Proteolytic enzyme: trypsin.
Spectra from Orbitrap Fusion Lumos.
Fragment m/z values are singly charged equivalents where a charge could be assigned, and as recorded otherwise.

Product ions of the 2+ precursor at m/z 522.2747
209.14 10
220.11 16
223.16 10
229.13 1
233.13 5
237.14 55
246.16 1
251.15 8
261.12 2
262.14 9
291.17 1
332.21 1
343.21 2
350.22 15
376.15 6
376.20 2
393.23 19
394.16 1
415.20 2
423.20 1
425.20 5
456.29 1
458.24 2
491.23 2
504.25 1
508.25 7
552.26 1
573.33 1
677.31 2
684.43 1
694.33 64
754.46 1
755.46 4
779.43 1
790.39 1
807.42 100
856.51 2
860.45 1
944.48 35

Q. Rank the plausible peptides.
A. {"VHIWDFAR": "99%"}

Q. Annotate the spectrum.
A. a2 209.14, internal HI-CO 223.16, y2-NH3 229.13, b2 237.14, y2 246.16, internal HI 251.15, b3-H2O 332.21, b3 350.22, y3-NH3 376.20, y3 393.23, internal IWD 415.20, y4-NH3 491.23, y4 508.25, internal HIWD 552.26, y5-NH3 677.31, y5 694.33, y6-NH3 790.39, y6 807.42, y7 944.48

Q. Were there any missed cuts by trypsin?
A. No missed cleavages.

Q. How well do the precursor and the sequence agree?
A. The mass error is 0.0 ppm, as the calculated m/z is 522.2747.

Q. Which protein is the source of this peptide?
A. Glutamate--tRNA ligase, cytoplasmic (GUS1, P46655), residues 423 to 430.